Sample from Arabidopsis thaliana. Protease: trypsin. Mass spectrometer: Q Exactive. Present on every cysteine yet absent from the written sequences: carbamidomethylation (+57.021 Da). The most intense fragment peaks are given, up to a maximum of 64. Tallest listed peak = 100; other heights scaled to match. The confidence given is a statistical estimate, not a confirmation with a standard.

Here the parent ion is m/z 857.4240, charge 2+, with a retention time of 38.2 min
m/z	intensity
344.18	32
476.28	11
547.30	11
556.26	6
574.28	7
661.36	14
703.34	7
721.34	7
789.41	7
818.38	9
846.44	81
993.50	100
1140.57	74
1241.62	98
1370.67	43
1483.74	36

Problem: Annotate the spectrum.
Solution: y4 at 476.28 | y5 +A at 547.30 | y6 +N at 661.36 | y7 +Q at 789.41 | y8 +G at 846.44 | y9 +F at 993.50 | y10 +F at 1140.57 | y11 +T at 1241.62 | y12 +E at 1370.67 | y13 +L at 1483.74 | b3 +TEL at 344.18 | b5 +ET at 574.28 | b6 +F at 721.34 | b5-18 at 556.26 | b6-18 at 703.34

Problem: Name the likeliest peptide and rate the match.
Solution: TELETFFGQNALESK, 99%

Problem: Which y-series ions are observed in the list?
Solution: y4, y5, y6, y7, y8, y9, y10, y11, y12 and y13.

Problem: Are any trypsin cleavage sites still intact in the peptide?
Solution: There are none.

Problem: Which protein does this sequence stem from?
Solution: Aldehyde dehydrogenase family 3 member I1, chloroplastic (ALDH3I1, Q8W033), residues 338 to 352 (not unique: other genes encoding it, 3).

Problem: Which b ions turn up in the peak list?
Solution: b3, b5 and b6.